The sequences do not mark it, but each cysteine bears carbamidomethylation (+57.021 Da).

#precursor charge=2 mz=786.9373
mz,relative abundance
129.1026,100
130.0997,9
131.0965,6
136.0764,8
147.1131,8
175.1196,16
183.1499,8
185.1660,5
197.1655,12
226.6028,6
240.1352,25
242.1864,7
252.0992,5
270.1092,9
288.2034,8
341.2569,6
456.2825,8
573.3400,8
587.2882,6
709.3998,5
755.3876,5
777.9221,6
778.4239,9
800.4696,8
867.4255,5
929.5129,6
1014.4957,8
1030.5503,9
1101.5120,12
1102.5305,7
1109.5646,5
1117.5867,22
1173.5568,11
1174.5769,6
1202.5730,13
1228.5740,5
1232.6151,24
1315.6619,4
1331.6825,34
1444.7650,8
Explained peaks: 175.1196 y1 +R; 288.2034 y2 +L; 573.3400 y5 +GEV; 800.4696 y7 +NL; 929.5129 y8 +E; 1030.5503 y9 +T; 1117.5867 y10 +S; 1232.6151 y11 +D; 1331.6825 y12 +V; 1444.7650 y13 +I; 242.1864 b2 +KI; 341.2569 b3 +V; 456.2825 b4 +D; 755.3876 b7-H2O; 777.9221 parent-H2O²⁺; 778.4239 parent-NH3²⁺
Call: KIVDSTENLGEVLR [firm, 99%]
Molecular formula: C67H117N19O24
Theoretical neutral mass: 1571.8519 Da
Precursor mass error: +5.2 ppm
Bonds covered: 10 of 13
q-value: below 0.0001
Observed mass: 1571.860 Da
Order not shown by the fragments: N8-L9, G10-V12

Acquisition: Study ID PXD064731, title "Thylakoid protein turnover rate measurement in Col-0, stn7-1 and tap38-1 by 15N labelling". Organism of origin: Arabidopsis thaliana. Conditions of this sample: strain: Col-0; genotype: wild type; treatment: 15N metabolic labelling. Peptides were generated by digestion with trypsin. Note that the data were acquired on Orbitrap Exploris 240 with HCD fragmentation.